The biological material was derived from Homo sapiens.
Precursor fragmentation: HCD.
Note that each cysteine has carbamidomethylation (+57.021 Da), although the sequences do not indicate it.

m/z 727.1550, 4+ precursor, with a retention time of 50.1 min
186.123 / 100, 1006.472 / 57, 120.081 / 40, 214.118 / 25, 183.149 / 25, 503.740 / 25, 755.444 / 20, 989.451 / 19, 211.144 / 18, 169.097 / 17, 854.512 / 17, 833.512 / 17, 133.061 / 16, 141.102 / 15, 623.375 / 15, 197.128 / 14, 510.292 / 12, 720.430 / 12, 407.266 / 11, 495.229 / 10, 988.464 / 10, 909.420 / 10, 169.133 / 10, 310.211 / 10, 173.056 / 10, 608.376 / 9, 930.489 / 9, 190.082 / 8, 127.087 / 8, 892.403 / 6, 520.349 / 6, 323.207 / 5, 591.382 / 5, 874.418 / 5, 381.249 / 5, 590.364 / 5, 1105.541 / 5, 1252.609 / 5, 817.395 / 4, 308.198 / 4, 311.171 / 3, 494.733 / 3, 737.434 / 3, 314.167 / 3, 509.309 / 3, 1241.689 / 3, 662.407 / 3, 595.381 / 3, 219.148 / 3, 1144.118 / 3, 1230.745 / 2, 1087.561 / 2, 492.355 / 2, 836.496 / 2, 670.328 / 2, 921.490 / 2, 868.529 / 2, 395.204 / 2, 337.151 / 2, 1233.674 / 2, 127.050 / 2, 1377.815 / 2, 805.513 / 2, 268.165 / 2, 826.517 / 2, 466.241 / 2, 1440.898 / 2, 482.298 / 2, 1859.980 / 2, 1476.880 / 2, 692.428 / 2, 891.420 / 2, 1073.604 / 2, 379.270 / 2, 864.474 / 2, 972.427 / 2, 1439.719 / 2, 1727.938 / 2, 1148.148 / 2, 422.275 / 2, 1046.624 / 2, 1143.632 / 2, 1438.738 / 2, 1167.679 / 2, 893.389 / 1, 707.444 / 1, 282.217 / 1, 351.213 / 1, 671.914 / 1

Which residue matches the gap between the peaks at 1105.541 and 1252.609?
The interval measures 147.068 and matches phenylalanine (F), residue mass 147.068.

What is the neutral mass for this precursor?
2904.591 Da, from (m/z − 1.00728) × 4.

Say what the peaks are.
186.123 a2 | 1006.472 y9 | 120.081 Imm-F | 214.118 b2 | 183.149 int(PL-28) | 503.740 y9^2 | 989.451 y9-17 | 211.144 int(PL) | 133.061 y1 | 623.375 int(PVIAEL) | 197.128 int(VP) | 510.292 int(PVIAE) | 407.266 int(VPLP) | 495.229 y9-17^2 | 988.464 y9-18 | 909.420 y8 | 169.133 int(VP-28) | 310.211 int(VPL) | 173.056 y2-17 | 608.376 int(PPKVSV) | 930.489 y17^2 | 190.082 y2 | 520.349 int(PLPVI) | 323.207 int(PPK) | 591.382 int(PLPVIA) | 381.249 int(PVIA) | 1105.541 y10 | 1252.609 y11 | 308.198 int(PLP) | 311.171 b3 | 494.733 y9-18^2 | 509.309 int(PPKVS) | 670.328 int(PPRDGF) | 921.490 y17-18^2 | 337.151 y3 | 466.241 int(PPRD) | 1859.980 y17 | 422.275 int(PPKV) | 1046.624 b10 | 351.213 int(PPR)

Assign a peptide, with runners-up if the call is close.
NVPLPVIAELPPKVSVFVPPRDGFFGN
Confidence in the match: near certain, 99%

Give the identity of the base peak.
m/z 186.123 represents a2, namely the first 2 residues (NV), charge 1+, minus CO.

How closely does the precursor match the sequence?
+0.2 ppm, based on a calculated m/z of 727.1548.